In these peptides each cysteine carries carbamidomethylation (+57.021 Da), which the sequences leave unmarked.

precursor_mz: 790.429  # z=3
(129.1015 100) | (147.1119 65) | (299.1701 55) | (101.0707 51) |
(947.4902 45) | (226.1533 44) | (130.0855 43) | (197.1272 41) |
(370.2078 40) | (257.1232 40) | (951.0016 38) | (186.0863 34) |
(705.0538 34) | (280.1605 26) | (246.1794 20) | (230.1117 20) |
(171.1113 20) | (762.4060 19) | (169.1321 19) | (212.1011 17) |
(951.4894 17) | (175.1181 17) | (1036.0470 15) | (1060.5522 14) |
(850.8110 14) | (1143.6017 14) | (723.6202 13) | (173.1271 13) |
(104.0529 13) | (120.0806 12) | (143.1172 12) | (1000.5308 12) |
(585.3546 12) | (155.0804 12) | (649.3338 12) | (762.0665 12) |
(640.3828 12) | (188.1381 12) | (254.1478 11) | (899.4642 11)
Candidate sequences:
1) IGQAVATGASPKEVLGQIQATAMK 90%
Mods: none
Elemental formula: C102H177N29O33S
Share of listed intensity explained: 61%
Cleavages seen: 9 of 23
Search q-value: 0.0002
Organism: Streptomyces coelicolor
Precursor neutral mass: 2368.265 Da
Interpreted peaks:
147.1119 → y1
649.3338 → y6
762.4060 → y7
947.4902 → y9
1060.5522 → y10
951.0016 → y19(2+)
1000.5308 → y20(2+)
1036.0470 → y21(2+)
171.1113 → b2
299.1701 → b3
370.2078 → b4
129.1015 → y1-H2O
130.0855 → y1-NH3
143.1172 → a2
212.1011 → ATG-H2O internal
230.1117 → ATG internal
257.1232 → GQA internal
101.0707 → imm Q
104.0529 → imm M

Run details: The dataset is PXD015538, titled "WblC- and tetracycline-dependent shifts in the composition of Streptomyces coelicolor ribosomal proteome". Species sampled: Streptomyces coelicolor A3(2). Sample conditions: strain: A3(2); material: 70S ribosome fraction; genotype: wild type; treatment: untreated. The digesting enzyme was trypsin. Data were collected with HCD fragmentation on Q Exactive.